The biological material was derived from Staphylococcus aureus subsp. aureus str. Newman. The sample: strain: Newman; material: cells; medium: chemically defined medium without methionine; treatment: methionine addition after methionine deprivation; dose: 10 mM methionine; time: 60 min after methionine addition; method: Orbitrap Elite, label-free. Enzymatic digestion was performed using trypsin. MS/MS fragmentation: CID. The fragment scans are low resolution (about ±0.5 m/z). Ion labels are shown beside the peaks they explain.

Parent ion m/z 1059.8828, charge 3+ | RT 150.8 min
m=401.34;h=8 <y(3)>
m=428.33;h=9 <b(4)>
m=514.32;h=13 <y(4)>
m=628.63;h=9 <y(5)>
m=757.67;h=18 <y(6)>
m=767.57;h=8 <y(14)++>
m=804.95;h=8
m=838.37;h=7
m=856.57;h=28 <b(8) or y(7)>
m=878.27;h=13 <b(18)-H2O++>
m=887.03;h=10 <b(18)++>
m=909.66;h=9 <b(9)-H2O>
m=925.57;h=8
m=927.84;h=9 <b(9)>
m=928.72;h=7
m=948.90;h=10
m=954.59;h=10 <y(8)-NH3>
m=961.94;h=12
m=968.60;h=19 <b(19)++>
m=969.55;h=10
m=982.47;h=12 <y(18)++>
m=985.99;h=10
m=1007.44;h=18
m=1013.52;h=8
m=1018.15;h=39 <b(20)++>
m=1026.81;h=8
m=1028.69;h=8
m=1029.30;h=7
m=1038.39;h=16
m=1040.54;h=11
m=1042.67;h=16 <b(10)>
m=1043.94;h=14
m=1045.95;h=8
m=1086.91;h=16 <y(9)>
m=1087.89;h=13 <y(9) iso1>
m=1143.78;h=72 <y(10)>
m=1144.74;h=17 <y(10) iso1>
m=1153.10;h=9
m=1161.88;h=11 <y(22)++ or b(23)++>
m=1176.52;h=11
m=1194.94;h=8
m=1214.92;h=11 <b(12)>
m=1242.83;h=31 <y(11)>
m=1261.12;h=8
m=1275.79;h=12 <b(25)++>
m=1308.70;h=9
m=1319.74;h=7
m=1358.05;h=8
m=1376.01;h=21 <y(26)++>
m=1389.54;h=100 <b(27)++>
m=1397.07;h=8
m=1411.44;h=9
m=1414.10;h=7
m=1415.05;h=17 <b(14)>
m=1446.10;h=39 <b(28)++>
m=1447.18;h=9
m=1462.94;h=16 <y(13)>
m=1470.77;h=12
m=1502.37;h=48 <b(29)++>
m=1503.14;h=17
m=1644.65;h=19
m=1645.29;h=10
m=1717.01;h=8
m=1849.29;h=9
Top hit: TLNVPFAIADATSLTEAGYVGDDVENILLR
P(correct): 0.99
Elemental formula: C141H225N35O48
Mass error: +0.8 ppm
Explained intensity: 66%
Backbone bonds with an ion: 17 of 29
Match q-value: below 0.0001
Protein match: ATP-dependent Clp protease ATP-binding subunit ClpX (clpX, A6QHK8)
Observed mass: 3176.627 Da
Stretches of unproven order: T1-V4, P5-A9, A11-T12, S13-L14, T15-E16, D22-V24